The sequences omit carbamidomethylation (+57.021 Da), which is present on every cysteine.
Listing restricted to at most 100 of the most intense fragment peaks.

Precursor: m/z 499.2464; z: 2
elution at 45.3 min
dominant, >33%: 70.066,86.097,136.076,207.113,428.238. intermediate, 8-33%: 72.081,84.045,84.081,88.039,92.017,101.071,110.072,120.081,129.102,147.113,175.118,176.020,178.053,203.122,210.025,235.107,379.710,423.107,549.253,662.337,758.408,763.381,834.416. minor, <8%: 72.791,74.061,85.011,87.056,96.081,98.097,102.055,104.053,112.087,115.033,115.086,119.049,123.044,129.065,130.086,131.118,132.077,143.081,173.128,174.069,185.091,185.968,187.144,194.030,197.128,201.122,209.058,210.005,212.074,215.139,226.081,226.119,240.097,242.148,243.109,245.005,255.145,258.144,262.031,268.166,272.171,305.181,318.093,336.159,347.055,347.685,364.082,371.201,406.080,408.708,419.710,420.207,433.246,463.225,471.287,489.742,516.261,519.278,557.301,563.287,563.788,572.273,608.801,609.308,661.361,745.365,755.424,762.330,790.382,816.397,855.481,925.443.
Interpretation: YATLEDSAK [0.99]
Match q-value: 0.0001; Protein's organism: Arabidopsis thaliana; Measured neutral mass: 996.478 Da; Order taken from the database: S7-A8
Annotation: 74.061 = T immonium, 84.045 = E-H2O immonium, 84.081 = K-NH3 immonium, 86.097 = L/I immonium, 88.039 = D immonium, 102.055 = E immonium, 129.102 = y1-H2O, 130.086 = y1-NH3, 136.076 = Y immonium, 147.113 = y1, 201.122 = y2-NH3, 207.113 = a2, 235.107 = b2, 305.181 = y3, 336.159 = b3, 408.708 = y8-H2O++, 420.207 = y4, 549.253 = y5, 662.337 = y6, 745.365 = y7-H2O, 762.330 = b7-H2O, 763.381 = y7, 834.416 = y8

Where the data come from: The sample analysed here came from Arabidopsis thaliana. The sample: material: seedlings, GFP immunoprecipitate. enzyme=trypsin. MS used: Q Exactive Plus.